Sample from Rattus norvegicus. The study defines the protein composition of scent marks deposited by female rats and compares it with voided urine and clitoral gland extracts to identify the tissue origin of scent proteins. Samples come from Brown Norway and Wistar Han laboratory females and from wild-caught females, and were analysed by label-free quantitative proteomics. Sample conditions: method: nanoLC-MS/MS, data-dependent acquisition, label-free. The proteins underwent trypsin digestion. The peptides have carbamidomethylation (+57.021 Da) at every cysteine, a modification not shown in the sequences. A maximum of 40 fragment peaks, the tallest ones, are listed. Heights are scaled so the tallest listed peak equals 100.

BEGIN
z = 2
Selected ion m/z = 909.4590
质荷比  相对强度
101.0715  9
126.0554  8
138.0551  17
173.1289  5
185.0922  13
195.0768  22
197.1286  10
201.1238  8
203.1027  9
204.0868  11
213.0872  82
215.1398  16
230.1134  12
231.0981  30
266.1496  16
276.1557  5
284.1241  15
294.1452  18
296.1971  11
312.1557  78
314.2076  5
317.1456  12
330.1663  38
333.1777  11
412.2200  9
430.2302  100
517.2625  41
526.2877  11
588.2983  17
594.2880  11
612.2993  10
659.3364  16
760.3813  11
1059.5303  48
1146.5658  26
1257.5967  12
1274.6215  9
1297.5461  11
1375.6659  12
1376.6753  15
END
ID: ETVLTQSPTTTAASPGEK
Probability: 0.99
Modified residues: none
Formula: C76H128N20O31
Calculated monoisotopic mass: 1816.9054 Da
Matched intensity: 85%
Cleavages seen: 13 of 17
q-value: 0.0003
Protein match: Ig-like domain-containing protein (ENSRNOG00000068347, A0A0G2K722)
Specificity: one end was not made by the enzyme
Annotation:
276.1557,y2
333.1777,y3
430.2302,y4
517.2625,y5
588.2983,y6
659.3364,y7
760.3813,y8
1059.5303,y11
1146.5658,y12
1274.6215,y13
1375.6659,y14
231.0981,b2
330.1663,b3
412.2200,y4-H2O
1257.5967,y13-NH3
213.0872,b2-H2O
312.1557,b3-H2O
526.2877,b5-H2O
203.1027,a2
173.1289,internal TV-CO
185.0922,internal SP
197.1286,internal LT-H2O
201.1238,internal TV
215.1398,internal LT
230.1134,internal TQ
284.1241,internal PGE
296.1971,internal TVL-H2O
314.2076,internal TVL
317.1456,internal TQS
101.0715,Q immonium
1376.6753,y14 iso1